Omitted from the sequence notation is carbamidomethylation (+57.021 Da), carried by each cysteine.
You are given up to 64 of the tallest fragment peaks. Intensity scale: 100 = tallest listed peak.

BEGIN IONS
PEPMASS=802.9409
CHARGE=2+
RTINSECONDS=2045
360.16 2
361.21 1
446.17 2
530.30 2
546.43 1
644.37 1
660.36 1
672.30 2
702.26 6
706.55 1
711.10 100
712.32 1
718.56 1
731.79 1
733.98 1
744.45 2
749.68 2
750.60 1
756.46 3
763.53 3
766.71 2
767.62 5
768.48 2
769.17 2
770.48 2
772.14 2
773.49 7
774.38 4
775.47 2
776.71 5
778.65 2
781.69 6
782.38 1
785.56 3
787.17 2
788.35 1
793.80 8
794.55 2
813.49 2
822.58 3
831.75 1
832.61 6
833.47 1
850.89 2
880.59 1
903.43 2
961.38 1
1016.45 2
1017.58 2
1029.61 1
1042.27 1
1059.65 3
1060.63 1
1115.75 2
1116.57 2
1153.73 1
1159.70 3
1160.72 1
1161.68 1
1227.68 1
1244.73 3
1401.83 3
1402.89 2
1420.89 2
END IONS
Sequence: ALPYTNIGMVVEIGK, probability 0.99
Modified residues: none | Theoretical neutral mass: 1603.8644 Da | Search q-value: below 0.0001 | Neutral mass: 1603.867 Da | Residues the ladder does not order: P3-T5, N6-I7, G8-V11, E12-I13, G14-K15
Peak annotations: 832.61 y8, 1059.65 y10, 530.30 y10++, 1420.89 y13, 711.10 y13++, 767.62 y14++, 773.49 b7, 1159.70 b11, 1401.83 b13, 756.46 b7-NH3, 793.80 p-H2O++, 774.38 b7 M+1, 833.47 y8 M+1

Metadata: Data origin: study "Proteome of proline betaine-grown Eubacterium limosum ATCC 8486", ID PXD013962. Sample: Eubacterium limosum. The sample: strain: ATCC 8486; material: cells; medium: defined medium with 50 mM proline betaine; treatment: growth substrate proline betaine. Proteins were subjected to digestion with trypsin. Instrument = Orbitrap Fusion. The fragment scans are low resolution (about ±0.5 m/z).